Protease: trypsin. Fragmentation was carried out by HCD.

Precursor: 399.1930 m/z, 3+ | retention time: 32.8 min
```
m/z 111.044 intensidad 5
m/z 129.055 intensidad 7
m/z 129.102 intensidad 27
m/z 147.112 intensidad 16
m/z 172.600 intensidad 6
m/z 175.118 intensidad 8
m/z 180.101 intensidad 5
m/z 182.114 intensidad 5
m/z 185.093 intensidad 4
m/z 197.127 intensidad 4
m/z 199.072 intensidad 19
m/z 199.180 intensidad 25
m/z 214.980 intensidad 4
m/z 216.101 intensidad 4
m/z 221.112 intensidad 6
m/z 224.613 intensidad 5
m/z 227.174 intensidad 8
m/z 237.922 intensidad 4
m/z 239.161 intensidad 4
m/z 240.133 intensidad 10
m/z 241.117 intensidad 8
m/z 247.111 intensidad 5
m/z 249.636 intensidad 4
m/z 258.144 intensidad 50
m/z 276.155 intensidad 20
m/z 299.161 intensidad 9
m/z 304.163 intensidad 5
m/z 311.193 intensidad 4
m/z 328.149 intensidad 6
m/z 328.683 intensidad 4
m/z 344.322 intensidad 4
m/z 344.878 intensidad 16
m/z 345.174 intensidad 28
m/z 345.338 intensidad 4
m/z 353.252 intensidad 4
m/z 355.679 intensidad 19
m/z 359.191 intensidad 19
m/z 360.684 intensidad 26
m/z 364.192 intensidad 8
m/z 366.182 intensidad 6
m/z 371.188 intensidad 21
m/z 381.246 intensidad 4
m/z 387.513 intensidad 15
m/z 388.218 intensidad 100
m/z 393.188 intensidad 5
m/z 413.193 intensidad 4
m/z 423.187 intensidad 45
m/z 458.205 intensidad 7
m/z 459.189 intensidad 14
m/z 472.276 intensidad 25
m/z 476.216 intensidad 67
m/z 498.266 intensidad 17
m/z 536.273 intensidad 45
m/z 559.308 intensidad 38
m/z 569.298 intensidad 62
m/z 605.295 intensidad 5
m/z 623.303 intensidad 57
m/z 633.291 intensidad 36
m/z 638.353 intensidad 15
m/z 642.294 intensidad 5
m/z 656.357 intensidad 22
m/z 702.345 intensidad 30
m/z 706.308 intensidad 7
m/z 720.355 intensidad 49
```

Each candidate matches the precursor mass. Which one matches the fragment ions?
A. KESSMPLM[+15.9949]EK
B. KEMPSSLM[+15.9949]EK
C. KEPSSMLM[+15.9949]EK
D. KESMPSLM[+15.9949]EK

Best fit: D

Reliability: almost certain
Fragment annotation: 129.10 (y1-H2O), 147.11 (y1), 185.09 (int(PS)), 240.13 (b2-H2O), 241.12 (b2-NH3), 258.14 (b2), 276.16 (y2), 328.15 (b3-NH3), 328.68 (y6-CH4SO++), 345.17 (b3), 359.19 (y3-CH4SO), 360.68 (y6++), 393.19 (precursor-H2O+++), 423.19 (y3), 458.21 (b4-H2O), 459.19 (b4-NH3), 472.28 (y4-CH4SO), 476.22 (b4), 536.27 (y4), 559.31 (y5-CH4SO), 605.30 (y5-H2O), 623.30 (y5), 642.29 (b6-H2O), 656.36 (y6-CH4SO), 702.35 (y6-H2O), 720.36 (y6)